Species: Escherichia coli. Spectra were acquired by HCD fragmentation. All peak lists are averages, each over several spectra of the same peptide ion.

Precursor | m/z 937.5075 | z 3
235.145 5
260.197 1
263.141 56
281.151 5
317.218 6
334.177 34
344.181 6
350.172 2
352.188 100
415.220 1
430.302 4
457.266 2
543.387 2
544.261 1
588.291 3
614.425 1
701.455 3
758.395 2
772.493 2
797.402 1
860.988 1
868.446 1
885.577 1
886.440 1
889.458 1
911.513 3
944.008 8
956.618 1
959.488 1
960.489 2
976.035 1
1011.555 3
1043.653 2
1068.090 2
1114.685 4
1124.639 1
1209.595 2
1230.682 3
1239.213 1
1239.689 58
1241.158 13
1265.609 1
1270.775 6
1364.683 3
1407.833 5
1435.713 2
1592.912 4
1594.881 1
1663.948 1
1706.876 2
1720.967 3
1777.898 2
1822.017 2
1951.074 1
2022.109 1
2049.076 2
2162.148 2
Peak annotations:
m/z 260.197: y2
m/z 317.218: y3
m/z 430.302: y4
m/z 543.387: y5
m/z 614.425: y6
m/z 701.455: y7
m/z 772.493: y8
m/z 885.577: y9
m/z 956.618: y10
m/z 1043.653: y11
m/z 1114.685: y12
m/z 1270.775: y14
m/z 1407.833: y15
m/z 1592.912: y17
m/z 1663.948: y18
m/z 1720.967: y19
m/z 860.988: y19²⁺
m/z 1822.017: y20
m/z 911.513: y20²⁺
m/z 1951.074: y21
m/z 976.035: y21²⁺
m/z 2022.109: y22
m/z 1011.555: y22²⁺
m/z 1068.090: y23²⁺
m/z 1124.639: y24²⁺
m/z 1239.689: y26²⁺
m/z 1230.682: y26-H2O²⁺
m/z 344.181: internal-TEI
m/z 415.220: internal-IAET
m/z 457.266: internal-TEII
Suggested sequence: M(+15.99)GKTEIIAETGAGQHGVASALASALLGLK, very strong, 99%
Chemical formula: C121H208N34O40S
Theoretical neutral mass: 2809.5008 Da